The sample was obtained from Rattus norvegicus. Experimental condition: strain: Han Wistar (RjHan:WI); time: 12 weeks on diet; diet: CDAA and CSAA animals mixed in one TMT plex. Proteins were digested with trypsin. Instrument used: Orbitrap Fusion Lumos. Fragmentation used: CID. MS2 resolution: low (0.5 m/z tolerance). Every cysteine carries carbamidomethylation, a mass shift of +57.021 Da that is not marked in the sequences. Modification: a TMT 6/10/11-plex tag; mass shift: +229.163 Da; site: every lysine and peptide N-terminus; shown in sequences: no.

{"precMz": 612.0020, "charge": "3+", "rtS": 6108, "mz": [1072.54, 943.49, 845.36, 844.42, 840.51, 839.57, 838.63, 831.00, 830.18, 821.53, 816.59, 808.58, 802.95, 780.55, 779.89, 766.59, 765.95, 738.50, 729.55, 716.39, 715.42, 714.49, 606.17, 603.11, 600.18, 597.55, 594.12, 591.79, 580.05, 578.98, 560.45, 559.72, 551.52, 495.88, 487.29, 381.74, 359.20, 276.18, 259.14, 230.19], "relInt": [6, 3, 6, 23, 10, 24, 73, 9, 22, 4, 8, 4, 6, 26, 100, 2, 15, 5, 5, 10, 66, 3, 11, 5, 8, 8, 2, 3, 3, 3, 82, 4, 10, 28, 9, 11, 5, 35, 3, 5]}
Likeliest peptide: EQLDEVEKETR - 99%
Mods: only the fixed ones; Elemental formula: C72[13C]8H134N18[15N]2O28; Calculated monoisotopic mass: 1832.9886 Da; Mass error: -2.4 ppm; Intensity explained: 62%; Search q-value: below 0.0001; Species: Rattus norvegicus; Neutral mass: 1832.984 Da; Order not shown by the fragments: L3-D4, K8-E9, T10-R11
Peak annotations:
259.14 y2-NH3
276.18 y2
359.20 b1
381.74 y4^2
487.29 b2
495.88 y6^2
551.52 y7-H2O^2
560.45 y7^2
606.17 precursor-H2O^3
715.42 b4 or b8^2
729.55 y10-H2O^2
738.50 y10^2
779.89 b9^2
821.53 b10-H2O^2
844.42 b5
845.36 b5 M+1
943.49 b6
1072.54 b7